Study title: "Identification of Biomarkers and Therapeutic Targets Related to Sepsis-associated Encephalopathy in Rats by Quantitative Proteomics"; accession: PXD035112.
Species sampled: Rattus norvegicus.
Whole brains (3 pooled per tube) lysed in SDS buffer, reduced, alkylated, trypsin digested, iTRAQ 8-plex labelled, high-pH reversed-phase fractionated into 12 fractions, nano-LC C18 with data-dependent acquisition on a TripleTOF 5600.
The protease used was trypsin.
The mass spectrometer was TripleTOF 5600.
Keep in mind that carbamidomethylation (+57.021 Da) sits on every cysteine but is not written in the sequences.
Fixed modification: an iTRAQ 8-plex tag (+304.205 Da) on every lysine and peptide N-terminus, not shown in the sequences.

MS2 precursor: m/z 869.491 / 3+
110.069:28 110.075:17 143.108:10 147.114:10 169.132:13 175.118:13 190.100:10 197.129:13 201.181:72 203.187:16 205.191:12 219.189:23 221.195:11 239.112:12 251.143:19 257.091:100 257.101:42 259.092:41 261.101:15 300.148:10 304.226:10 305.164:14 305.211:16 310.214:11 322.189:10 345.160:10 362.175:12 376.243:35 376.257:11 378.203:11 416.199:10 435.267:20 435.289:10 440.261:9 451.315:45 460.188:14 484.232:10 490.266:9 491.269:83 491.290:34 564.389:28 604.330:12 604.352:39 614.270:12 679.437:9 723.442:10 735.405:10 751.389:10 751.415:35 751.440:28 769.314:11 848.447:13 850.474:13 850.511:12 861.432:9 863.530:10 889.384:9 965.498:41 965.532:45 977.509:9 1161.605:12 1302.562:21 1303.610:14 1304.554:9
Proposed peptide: ADIFVDPVLHTACALDIK, very likely
PTMs: only the fixed ones
Theoretical neutral mass: 2605.4399 Da
Share of listed intensity explained: 30%
Cleavages seen: 8 of 17
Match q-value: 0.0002
Neutral mass: 2605.451 Da
Order not fixed by the main ion series: P7-L15, D16-I17
Assigned peaks: {"immonium H": 110.07, "cleaved tag": 305.21, "internal-PVL": 310.21, "internal-CAL": 345.16, "b1": 376.24, "internal-ACAL": 416.20, "y1": 451.32, "internal-CALD": 460.19, "b2": 491.27, "b3": 604.35, "y3": 679.44, "b4": 751.44, "b5": 850.51, "b6": 965.53}